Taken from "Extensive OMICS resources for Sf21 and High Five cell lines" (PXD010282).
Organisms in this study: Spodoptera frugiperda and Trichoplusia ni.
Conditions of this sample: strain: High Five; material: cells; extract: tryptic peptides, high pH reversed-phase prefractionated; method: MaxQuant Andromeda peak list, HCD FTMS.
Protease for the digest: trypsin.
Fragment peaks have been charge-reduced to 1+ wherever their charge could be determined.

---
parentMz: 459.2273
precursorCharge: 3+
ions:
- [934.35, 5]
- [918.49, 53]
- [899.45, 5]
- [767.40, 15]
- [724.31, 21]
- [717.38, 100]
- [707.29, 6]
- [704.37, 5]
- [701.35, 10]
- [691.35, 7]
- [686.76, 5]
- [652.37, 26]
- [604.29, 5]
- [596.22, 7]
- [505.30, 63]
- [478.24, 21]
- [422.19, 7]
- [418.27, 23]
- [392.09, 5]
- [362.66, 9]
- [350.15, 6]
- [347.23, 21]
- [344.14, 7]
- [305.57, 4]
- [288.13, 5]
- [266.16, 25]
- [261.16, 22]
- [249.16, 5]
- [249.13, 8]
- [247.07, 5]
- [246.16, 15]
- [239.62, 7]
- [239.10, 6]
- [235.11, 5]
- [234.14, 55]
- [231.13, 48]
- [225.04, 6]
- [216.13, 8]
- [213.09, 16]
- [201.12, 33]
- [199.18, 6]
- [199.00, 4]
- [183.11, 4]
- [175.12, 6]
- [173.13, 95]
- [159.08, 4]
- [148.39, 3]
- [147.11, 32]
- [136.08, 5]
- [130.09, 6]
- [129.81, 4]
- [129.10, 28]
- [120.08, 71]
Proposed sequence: KHPDMDFSAISK
Estimated confidence: firm
Modified residues: none
Elemental formula: C60H94N16O19S
Monoisotopic mass: 1374.6602 Da
Mass error: -0.1 ppm
Intensity explained: 53%
Measured neutral mass: 1374.660 Da
Fragment annotation: imm F = 120.08 | y1-H2O+ = 129.10 | y1-NH3+ = 130.09 | y1+ = 147.11 | int. SA = 159.08 | y4-NH3++ = 201.12 | int. PD = 213.09 | y2-H2O+ = 216.13 | y2+ = 234.14 | int. FS = 235.11 | b4++ = 239.62 | int. DM = 247.07 | b2-NH3+ = 249.13 | b2+ = 266.16 | y3+ = 347.23 | int. HPD = 350.15 | b6++ = 362.66 | y4+ = 418.27 | b4+ = 478.24 | y5+ = 505.30 | y6+ = 652.37 | b6-NH3+ = 707.29 | b6+ = 724.31 | y7+ = 767.40